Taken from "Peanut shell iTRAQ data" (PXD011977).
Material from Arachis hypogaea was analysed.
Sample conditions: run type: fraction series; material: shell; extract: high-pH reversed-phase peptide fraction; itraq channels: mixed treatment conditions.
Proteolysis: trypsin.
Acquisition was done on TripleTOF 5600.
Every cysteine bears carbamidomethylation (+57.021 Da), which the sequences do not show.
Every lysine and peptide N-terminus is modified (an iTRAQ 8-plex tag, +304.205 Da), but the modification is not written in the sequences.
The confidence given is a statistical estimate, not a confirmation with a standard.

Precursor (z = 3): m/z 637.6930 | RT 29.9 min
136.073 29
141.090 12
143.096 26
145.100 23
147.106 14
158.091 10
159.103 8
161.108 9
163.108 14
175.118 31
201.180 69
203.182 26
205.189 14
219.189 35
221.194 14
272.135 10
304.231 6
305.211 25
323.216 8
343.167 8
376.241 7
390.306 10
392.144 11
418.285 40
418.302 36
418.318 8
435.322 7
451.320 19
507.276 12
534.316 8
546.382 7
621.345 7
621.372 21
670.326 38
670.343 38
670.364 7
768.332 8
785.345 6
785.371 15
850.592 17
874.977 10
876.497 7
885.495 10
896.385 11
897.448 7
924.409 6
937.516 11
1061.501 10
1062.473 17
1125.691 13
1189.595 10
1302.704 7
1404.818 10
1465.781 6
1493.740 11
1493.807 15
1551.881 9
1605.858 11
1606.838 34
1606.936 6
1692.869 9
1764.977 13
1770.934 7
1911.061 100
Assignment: LKFEDYFANR
Confidence in the match: very strong
Next best: none in contention
Modified residues: only the fixed ones; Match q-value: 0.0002; Precursor neutral mass: 1910.057 Da; Order not shown by the fragments: F3-E4, A8-N9
Identified fragments:
m/z 175.118: y1
m/z 507.276: y4
m/z 670.326: y5
m/z 785.345: y6
m/z 1493.740: y9
m/z 418.302: b1
m/z 850.592: b2
m/z 621.372: b5²⁺
m/z 1404.818: b6
m/z 1551.881: b7
m/z 158.091: y1-NH3
m/z 272.135: y2-NH3
m/z 343.167: y3-NH3
m/z 768.332: y6-NH3
m/z 896.385: y7-H2O
m/z 1605.858: b8-NH3
m/z 390.306: a1
m/z 1911.061: precursor
m/z 392.144: internal FED
m/z 136.073: imm. Y
m/z 305.211: cleaved tag